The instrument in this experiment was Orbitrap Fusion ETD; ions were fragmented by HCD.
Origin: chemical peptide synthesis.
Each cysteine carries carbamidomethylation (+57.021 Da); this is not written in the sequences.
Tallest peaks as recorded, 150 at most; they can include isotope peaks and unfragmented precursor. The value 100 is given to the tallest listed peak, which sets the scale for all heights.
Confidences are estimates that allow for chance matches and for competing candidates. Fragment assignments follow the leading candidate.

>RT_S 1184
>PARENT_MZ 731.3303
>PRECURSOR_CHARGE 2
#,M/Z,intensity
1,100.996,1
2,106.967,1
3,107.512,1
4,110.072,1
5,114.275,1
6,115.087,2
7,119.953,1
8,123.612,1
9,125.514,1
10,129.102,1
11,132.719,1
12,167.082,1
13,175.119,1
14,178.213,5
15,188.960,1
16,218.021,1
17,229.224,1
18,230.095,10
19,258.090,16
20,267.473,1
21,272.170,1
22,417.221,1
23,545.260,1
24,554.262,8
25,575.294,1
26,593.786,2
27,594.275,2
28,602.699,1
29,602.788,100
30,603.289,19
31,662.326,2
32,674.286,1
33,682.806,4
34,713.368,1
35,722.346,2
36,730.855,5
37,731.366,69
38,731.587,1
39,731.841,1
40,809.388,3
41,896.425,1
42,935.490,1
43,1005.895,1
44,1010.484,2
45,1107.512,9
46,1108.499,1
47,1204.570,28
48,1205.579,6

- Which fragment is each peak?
    175.119 y1
  230.095 a2
  258.090 b2
  417.221 y4
  545.260 y11-H2O++
  554.262 y11++
  575.294 y6
  593.786 y12-H2O++
  594.275 y12-NH3++
  602.788 y12++
  603.289 y12++ iso1
  662.326 y7
  674.286 y13-NH3++
  682.806 y13++
  809.388 y8
  896.425 y9
  1107.512 y11
  1108.499 y11 iso1
  1204.570 y12
  1205.579 y12 iso1

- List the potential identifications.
  PCPPNSFSSAGGQR
Confidence: secure

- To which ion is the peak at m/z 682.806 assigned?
  The peak at m/z 682.806 belongs to y13++, i.e. the last 13 residues (CPPNSFSSAGGQR), charge 2+.

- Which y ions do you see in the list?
  y1, y4, y6, y7, y8, y9, y11, y12 and y13.

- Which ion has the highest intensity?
  m/z 602.788 is identified as y12++, representing the last 12 residues (PPNSFSSAGGQR), charge 2+.

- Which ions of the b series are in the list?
  b2.